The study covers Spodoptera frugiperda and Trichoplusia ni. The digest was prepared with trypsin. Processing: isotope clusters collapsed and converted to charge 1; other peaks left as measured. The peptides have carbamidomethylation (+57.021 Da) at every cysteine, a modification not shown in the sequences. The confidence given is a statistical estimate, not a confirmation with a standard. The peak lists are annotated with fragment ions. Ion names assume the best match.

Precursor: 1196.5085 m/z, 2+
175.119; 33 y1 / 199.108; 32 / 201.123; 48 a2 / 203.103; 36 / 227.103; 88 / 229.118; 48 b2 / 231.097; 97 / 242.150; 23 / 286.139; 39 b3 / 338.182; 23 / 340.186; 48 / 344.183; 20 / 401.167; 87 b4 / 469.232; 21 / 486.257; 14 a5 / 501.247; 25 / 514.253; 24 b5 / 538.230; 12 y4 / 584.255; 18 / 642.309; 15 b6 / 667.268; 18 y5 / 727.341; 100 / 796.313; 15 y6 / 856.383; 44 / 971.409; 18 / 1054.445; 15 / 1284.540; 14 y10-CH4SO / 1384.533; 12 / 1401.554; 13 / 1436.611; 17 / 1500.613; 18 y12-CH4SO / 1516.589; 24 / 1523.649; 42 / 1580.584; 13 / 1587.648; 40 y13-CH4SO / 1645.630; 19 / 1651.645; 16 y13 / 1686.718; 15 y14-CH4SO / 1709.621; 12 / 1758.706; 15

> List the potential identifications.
{"DLGDIQVSSEYM(ox)ELEEEM(ox)SR": "firm"}